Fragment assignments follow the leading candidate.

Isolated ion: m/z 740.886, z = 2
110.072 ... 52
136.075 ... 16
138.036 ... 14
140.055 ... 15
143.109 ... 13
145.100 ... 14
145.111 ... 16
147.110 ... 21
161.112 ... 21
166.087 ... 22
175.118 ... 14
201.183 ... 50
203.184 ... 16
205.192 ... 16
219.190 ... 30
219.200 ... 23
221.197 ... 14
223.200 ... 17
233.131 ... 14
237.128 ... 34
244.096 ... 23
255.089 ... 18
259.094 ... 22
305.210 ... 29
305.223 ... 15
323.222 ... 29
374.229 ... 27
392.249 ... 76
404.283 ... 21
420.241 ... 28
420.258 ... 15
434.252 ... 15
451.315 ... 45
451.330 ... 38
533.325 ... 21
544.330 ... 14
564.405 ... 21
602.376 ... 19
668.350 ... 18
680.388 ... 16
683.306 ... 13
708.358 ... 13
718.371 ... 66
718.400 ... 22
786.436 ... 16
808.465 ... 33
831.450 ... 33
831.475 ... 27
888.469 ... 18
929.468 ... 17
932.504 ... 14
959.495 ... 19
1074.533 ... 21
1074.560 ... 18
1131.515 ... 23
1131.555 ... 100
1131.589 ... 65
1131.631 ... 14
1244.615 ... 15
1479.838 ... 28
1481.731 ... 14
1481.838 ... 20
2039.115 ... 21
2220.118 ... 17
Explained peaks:
* 166.087 = y1 +F
* 237.128 = y2 +A
* 392.249 = b1 +[+304.2054]-S
* 602.376 = b3 +PI
* 831.450 = b5 +DN
* 888.469 = b6 +G
* 959.495 = b7 +A
* 1074.533 = b8 +D
* 1131.555 = b9 +G
* 305.210 = intact tag
Leading candidate: [+304.2054]-SPIDNGADGIAF, 99%
Modified residues: an iTRAQ 8-plex tag on the N-terminus
Formula: C58[13C]7H101N16[15N]O22
Intensity explained: 23%
Peptide ends: one end was not made by the enzyme
Residues the ladder does not order: P2-I3, D4-N5

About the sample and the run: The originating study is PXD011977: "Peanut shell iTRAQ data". Sample species: Arachis hypogaea. Protein cleavage by trypsin. Spectrometer: TripleTOF 5600.